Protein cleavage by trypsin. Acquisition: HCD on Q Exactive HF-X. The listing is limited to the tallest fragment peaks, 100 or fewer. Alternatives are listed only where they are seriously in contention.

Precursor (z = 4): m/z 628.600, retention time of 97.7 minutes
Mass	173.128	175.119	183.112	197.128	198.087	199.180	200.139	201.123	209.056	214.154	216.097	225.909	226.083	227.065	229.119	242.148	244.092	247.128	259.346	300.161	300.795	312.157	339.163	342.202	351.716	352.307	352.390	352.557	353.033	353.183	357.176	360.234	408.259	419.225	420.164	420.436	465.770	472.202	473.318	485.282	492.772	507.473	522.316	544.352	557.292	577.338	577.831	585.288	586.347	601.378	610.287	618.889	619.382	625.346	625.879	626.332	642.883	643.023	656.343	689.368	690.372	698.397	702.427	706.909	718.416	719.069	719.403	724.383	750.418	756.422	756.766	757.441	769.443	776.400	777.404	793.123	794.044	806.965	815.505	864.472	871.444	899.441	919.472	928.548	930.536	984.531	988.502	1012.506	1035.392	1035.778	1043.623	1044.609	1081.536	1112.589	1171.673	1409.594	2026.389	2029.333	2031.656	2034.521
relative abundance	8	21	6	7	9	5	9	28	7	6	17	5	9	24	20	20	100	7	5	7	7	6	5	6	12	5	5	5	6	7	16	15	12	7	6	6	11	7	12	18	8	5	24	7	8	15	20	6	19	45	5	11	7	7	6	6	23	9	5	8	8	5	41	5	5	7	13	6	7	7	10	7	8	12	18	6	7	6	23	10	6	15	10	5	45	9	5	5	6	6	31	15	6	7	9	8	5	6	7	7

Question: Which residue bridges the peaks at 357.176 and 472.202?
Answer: The gap equals 115.026 and corresponds to aspartate (D), which has a residue mass of 115.027.

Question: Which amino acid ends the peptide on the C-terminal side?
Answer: Arginine, i.e. R.

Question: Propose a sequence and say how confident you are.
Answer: DQLDIAKDISQLQIDLTGALGKR (99%)

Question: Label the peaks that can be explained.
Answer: y1 +R (175.119); y3 +GK (360.234); y4 +L (473.318); y5 +A (544.352); y6 +G (601.378); y7 +T (702.427); y7++ (351.716); y8 +L (815.505); y8++ (408.259); y9 +D (930.536); y9++ (465.770); y10 +I (1043.623); y10++ (522.316); y11 +Q (1171.673); y11++ (586.347); y12++ +L (642.883); y13++ +Q (706.909); y14++ +S (750.418); y15++ +I (806.965); y16++ +D (864.472); y17++ +K (928.548); y20+++ +DIA (719.069); y21+++ +L (756.766); b2 +DQ (244.092); b3 +L (357.176); b4 +D (472.202); b5 +I (585.288); b8 +AKD (899.441); b18++ (984.531); y11-H2O++ (577.338); y11-NH3++ (577.831); y13-NH3++ (698.397); b2-H2O (226.083); b2-NH3 (227.065); b3-H2O (339.163); b10-H2O (1081.536); a2 (216.097); a5 (557.292); a8 (871.444); int IS-CO (173.128); int IS-H2O (183.112); int AK (200.139); int IS (201.123); int QL-CO (214.154); int LD (229.119); int QL (242.148); int LDI (342.202); y20+++ M+1 (719.403)

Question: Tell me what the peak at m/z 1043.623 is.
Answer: m/z 1043.623 is y10: the last 10 residues (IDLTGALGKR), charge 1+.

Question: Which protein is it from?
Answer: Tetratricopeptide repeat protein 27 (TTC27, Q6P3X3), residues 252 to 274.

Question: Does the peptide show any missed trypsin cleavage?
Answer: The count is 2, after K7 and K22.

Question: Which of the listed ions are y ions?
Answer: y1, y3, y4, y5, y6, y7, y8, y9, y10, y11, y12, y13, y14, y15, y16, y17, y20 and y21.